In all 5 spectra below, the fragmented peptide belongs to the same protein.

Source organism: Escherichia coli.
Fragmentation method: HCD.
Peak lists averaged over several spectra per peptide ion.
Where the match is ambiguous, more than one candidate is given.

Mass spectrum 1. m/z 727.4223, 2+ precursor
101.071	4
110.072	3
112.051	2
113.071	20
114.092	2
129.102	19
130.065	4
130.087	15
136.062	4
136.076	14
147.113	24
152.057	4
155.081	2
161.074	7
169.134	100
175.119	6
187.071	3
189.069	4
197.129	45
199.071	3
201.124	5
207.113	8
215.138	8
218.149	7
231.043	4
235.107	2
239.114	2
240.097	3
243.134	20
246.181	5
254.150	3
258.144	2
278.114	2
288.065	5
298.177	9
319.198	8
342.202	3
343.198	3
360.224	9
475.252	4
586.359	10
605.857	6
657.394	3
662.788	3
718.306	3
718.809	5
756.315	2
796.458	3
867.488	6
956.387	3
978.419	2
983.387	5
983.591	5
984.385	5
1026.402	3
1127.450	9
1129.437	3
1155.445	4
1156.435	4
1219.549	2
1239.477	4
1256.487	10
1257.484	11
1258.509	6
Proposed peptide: IEVQGK(+71.04)AAPGITAK (near certain, 99%)
Interpreted peaks:
101.071  Q immonium
129.102  y1-H2O
130.087  y1-NH3
147.113  y1
201.124  y2-NH3
215.138  a2
218.149  y2
243.134  b2
319.198  y3
342.202  b3
586.359  y6
657.394  y7

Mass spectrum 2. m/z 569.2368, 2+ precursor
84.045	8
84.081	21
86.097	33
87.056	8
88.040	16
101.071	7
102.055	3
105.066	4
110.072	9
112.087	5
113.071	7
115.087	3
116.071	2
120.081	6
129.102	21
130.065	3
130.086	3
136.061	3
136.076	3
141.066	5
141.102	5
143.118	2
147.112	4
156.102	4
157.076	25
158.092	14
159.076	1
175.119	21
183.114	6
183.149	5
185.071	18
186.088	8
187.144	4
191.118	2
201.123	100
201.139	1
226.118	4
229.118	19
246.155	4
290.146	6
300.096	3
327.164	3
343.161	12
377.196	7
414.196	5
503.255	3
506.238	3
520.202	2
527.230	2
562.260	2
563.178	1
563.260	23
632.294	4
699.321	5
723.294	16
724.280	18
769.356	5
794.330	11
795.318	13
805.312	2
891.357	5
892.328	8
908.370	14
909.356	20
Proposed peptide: DINAC(+58.01)GEMAR (near certain, 99%)
Interpreted peaks:
84.045  E-H2O immonium
86.097  L/I immonium
87.056  N immonium
88.040  a1
102.055  E immonium
112.087  R-NH3 immonium
158.092  y1-NH3
175.119  y1
186.088  internal NA
201.123  a2
229.118  b2
246.155  y2
343.161  b3
377.196  y3
414.196  b4
506.238  y4
563.260  y5
724.280  y6
795.318  y7
892.328  b8
909.356  y8

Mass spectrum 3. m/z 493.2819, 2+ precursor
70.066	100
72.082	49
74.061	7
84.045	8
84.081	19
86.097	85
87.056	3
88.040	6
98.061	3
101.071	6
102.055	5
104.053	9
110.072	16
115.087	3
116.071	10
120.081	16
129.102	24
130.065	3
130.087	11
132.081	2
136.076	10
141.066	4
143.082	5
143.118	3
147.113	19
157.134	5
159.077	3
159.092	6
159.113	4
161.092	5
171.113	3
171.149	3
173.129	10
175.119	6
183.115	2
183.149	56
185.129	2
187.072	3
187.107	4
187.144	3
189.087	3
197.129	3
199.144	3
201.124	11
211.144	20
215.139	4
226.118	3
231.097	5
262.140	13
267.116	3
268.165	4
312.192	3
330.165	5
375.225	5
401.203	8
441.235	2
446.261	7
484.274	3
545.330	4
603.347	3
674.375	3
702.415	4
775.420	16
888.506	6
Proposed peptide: PLTEVAIDK (near certain, 99%)
Interpreted peaks:
70.066  P immonium
72.082  V immonium
74.061  T immonium
84.045  E-H2O immonium
84.081  K-NH3 immonium
86.097  L/I immonium
88.040  D immonium
102.055  E immonium
129.102  y1-H2O
130.087  y1-NH3
143.118  internal VA-CO
147.113  y1
157.134  internal AI-CO
171.113  internal VA
183.149  a2
185.129  internal AI
187.144  internal LT-CO
197.129  internal LT-H2O
211.144  b2
215.139  internal LT
231.097  internal TE
262.140  y2
312.192  b3
330.165  internal TEV
375.225  y3
401.203  internal TEVA
441.235  b4
446.261  y4
484.274  p-H2O 2+
545.330  y5
674.375  y6
775.420  y7
888.506  y8

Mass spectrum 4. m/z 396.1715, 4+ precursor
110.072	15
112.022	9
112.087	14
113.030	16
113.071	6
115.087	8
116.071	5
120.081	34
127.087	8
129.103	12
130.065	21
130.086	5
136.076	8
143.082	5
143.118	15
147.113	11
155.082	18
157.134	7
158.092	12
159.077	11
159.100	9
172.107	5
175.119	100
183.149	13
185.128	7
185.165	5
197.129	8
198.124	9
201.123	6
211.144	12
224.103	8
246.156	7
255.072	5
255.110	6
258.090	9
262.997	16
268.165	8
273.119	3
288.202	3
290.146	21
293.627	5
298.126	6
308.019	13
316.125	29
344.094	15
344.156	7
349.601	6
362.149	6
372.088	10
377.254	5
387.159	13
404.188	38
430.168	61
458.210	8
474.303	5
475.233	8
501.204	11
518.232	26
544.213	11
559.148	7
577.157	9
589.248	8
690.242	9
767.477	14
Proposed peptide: LPGCSMC(+57.02)LAMNNDR (near certain, 99%)
Interpreted peaks:
112.087  R-NH3 immonium
158.092  y1-NH3
175.119  y1
183.149  a2
211.144  b2
258.090  internal PGC
268.165  b3
273.119  y2-NH3
290.146  y2
387.159  y3-NH3
404.188  y3
458.210  b5
501.204  y4-NH3
518.232  y4
589.248  b6

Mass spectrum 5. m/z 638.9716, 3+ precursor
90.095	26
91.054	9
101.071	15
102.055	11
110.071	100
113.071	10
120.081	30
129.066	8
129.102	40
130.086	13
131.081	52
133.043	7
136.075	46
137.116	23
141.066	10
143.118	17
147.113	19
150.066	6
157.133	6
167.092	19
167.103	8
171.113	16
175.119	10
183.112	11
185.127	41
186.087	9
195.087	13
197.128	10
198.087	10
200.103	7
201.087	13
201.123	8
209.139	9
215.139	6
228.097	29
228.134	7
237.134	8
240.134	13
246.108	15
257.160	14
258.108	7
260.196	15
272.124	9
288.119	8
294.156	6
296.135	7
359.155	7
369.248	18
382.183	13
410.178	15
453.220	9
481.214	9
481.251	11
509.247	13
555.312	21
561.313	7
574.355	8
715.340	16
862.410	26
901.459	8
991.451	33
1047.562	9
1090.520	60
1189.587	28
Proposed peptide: TGSAGGTGHVVEFC(+57.02)GEAIR(+10.01) (near certain, 99%)
Interpreted peaks:
101.071  internal AG-CO
102.055  E immonium
110.071  H immonium
120.081  F immonium
129.066  internal AG
131.081  a2
133.043  C(cam) immonium
141.066  b2-H2O
167.092  internal GH-CO
185.127  y1
186.087  internal AGG
195.087  internal GH
201.087  internal EA
209.139  internal HV-CO
228.097  b3-H2O
237.134  internal HV
246.108  b3
258.108  internal GEA
294.156  internal GHV
296.135  internal TGH
369.248  y3
555.312  y5
715.340  y6
862.410  y7
991.451  y8
1090.520  y9
1189.587  y10

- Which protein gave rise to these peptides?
  3-isopropylmalate dehydratase large subunit (leuC, P0A6A6).

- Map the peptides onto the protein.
  DINACGEMAR (71-80), IEVQGKAAPGITAK (168-181), TGSAGGTGHVVEFCGEAIR (191-209), PLTEVAIDK (333-341), LPGCSMCLAMNNDR (404-417).

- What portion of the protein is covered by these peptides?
  The peptides cover 66 of the 466 residues, i.e. 14%.